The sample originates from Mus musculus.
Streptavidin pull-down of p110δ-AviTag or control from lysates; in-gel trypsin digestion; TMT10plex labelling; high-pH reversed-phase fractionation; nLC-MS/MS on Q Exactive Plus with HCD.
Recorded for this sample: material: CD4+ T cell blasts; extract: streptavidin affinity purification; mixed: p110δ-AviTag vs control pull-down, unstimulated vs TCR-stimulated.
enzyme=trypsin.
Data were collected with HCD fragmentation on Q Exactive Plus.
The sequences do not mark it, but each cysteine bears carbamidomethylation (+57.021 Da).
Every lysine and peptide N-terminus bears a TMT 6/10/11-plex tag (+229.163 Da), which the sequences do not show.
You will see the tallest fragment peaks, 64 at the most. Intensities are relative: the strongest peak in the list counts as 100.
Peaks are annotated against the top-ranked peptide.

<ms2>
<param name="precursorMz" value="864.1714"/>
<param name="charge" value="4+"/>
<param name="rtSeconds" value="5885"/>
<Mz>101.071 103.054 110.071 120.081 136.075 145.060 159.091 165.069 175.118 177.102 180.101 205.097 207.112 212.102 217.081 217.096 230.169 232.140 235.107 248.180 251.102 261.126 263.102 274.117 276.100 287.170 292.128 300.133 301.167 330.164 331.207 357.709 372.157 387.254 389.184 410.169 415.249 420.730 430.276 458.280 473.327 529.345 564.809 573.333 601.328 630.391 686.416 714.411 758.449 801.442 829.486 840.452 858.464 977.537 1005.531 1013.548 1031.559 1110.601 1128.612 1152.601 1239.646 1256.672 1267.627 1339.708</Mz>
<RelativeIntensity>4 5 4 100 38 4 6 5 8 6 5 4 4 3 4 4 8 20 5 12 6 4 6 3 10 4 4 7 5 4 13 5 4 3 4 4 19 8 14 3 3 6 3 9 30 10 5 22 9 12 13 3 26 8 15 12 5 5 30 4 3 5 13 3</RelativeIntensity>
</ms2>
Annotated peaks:
| m/z | ion |
|---|---|
| 175.118 | y1+ +R |
| 232.140 | y2+ +G |
| 331.207 | y3+ +V |
| 430.276 | y4+ +V |
| 529.345 | y5+ +V |
| 630.391 | y6+ +T |
| 758.449 | y7+ +Q |
| 829.486 | y8+ +A |
| 1031.559 | y9+ +W[+15.9949] |
| 1128.612 | y10+ +P |
| 564.809 | y10++ |
| 1256.672 | y11+ +Q |
| 415.249 | b2+ +GQ |
| 601.328 | b3+ +W |
| 714.411 | b4+ +L |
| 801.442 | b5+ +S |
| 858.464 | b6+ +G |
| 1005.531 | b7+ +F |
| 1152.601 | b8+ +F |
| 1267.627 | b9+ +D |
| 1013.548 | y9-H2O+ |
| 1110.601 | y10-H2O+ |
| 1239.646 | y11-NH3+ |
| 1339.708 | y12-CH4SO+ |
| 840.452 | b6-H2O+ |
| 387.254 | a2+ |
| 573.333 | a3+ |
| 686.416 | a4+ |
| 977.537 | a7+ |
| 145.060 | int. SG |
| 177.102 | int. GF-CO |
| 205.097 | int. GF |
| 207.112 | int. SF-CO |
| 217.081 | int. SE |
| 217.096 | int. SF-H2O |
| 235.107 | int. SF |
| 261.126 | int. IM[+15.9949] |
| 263.102 | int. FD |
| 274.117 | int. W[+15.9949]A |
| 276.100 | int. M[+15.9949]Q |
| 292.128 | int. SGF |
| 300.133 | int. PW[+15.9949] |
| 330.164 | int. SEI |
| 389.184 | int. IM[+15.9949]Q |
| 410.169 | int. FFD |
| 101.071 | immonium Q |
| 120.081 | immonium F |
| 136.075 | immonium Y |
| 159.091 | immonium W |
| 230.169 | whole tag |
Interpretation: GQWLSGFFDYGSFSEIM[+15.9949]QPW[+15.9949]AQTVVVGR [highly likely, 90%]
Modifications: oxidation on M17 and oxidation on W20; Molecular formula: C157[13C]4H230N37[15N]O45S; Precursor error: -4.0 ppm; Intensity explained: 89%; Cleavages seen: 19 of 27; Protein: Acetyl-CoA carboxylase 1 (Acaca, Q5SWU9); Residues: 1947-1974; Measured neutral mass: 3452.656 Da; Residues whose order the peaks leave open: G1-Q2, Y10-M17